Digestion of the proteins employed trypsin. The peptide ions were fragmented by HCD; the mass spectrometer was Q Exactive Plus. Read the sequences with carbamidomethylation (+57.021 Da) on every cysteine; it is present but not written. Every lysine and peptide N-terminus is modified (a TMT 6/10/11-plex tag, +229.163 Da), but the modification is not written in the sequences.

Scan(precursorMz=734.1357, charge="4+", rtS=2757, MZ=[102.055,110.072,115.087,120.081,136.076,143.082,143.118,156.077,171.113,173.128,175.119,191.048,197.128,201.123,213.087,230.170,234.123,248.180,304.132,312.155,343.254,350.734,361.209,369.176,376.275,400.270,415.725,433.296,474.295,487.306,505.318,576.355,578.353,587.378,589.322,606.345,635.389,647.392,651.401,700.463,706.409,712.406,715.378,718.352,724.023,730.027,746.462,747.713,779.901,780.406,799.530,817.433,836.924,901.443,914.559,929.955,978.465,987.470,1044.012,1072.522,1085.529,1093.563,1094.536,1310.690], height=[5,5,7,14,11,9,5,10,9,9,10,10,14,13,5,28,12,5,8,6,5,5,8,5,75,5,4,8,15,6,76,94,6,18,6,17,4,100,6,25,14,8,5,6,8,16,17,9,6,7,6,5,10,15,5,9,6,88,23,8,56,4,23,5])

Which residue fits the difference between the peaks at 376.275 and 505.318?
Between the peaks lies a gap of 129.043, matching glutamate (E), for which the residue mass is 129.043.

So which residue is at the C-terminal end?
K, lysine.

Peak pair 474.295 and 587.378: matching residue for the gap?
The gap amounts to 113.083; the matching residue is leucine or isoleucine (L/I) at residue mass 113.084.

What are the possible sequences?
MIILVDDEDRENEGDLTVAAEK (0.99)

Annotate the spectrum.
102.06 = immonium E | 115.09 = internal AA-CO | 143.08 = internal AA | 143.12 = internal VA-CO | 171.11 = internal VA | 173.13 = internal TV-CO | 201.12 = internal TV | 230.17 = intact tag | 361.21 = b1 | 376.28 = y1 | 474.30 = b2 | 487.31 = y2-H2O | 505.32 = y2 | 576.36 = y3 | 587.38 = b3 | 647.39 = y4 | 700.46 = b4 | 715.38 = b10²⁺ | 746.46 = y5 | 779.90 = b11²⁺ | 780.41 = b11²⁺ M+1 | 799.53 = b5 | 836.92 = b12²⁺ | 901.44 = b13²⁺ | 914.56 = b6 | 929.96 = b14²⁺ | 978.47 = b15-H2O²⁺ | 987.47 = b15²⁺ | 1044.01 = b16²⁺ | 1085.53 = b17-H2O²⁺ | 1094.54 = b17²⁺

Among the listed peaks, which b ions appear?
b1, b2, b3, b4, b5, b6, b10, b11, b12, b13, b14, b15, b16 and b17.